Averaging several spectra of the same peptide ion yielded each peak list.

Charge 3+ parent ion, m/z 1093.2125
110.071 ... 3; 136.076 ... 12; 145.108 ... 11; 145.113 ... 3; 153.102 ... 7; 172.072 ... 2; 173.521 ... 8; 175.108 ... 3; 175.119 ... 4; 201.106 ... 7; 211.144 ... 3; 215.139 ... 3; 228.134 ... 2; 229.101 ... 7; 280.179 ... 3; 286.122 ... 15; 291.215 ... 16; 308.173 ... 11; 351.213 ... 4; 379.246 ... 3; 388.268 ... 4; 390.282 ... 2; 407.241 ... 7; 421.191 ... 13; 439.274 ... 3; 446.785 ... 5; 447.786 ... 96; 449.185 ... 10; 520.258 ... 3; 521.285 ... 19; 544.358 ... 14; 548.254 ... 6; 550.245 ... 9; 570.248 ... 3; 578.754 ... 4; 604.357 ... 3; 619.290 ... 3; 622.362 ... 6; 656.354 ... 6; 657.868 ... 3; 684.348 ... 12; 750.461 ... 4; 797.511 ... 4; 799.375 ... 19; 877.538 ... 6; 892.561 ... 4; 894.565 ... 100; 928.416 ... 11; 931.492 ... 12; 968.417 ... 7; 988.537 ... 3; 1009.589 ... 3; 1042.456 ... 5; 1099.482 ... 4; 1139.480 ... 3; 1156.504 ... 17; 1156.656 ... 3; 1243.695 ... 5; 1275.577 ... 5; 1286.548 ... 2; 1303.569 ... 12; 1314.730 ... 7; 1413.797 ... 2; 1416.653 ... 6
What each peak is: y1 291.215, y2 390.282, y4 544.358, y6 797.511, y7 894.565, y7^2 447.786, y8 1009.589, y9 1156.656, y10 1243.695, y11 1314.730, y11^2 657.868, y12 1413.797, y16^2 931.492, b1 308.173, b2 407.241, b3 521.285, b4 684.348, b5 799.375, b6 928.416, b7 1042.456, b8 1099.482, b9 1156.504, b10 1303.569, b11 1416.653, y7-NH3 877.538, y7-NH3^2 439.274, b9-NH3 1139.480, b10-NH3 1286.548, a1 280.179, a2 379.246, a4 656.354, a10 1275.577, int(NG) 172.072, int(PM-CO) 201.106, int(IP) 211.144, int(PM) 229.101, int(PMG) 286.122, int(PPR) 351.213, int(PMGY) 449.185, int(PMGYV) 548.254, int(PPRPGV) 604.357, int(PMGYVA) 619.290, Imm-Y 136.076, cleaved tag 145.108
Peptide matches:
  [iTRAQ4plex]-YVNYDENGGFIPMGYVASFDPPRPGVK[iTRAQ4plex]	very strong, 99%
Mods: an iTRAQ 4-plex tag on the N-terminus and an iTRAQ 4-plex tag on K27
Monoisotopic mass: 3276.6158 Da
Cleavages seen: 21 of 26
Protein match: P-type sodium-transporting ATPase4 (ATP4, A0A143ZZK9)
Order not shown by the fragments: P12-Y15, P22-R23, P24-G25

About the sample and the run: The sample analysed here came from Plasmodium falciparum. Fragmentation type: HCD.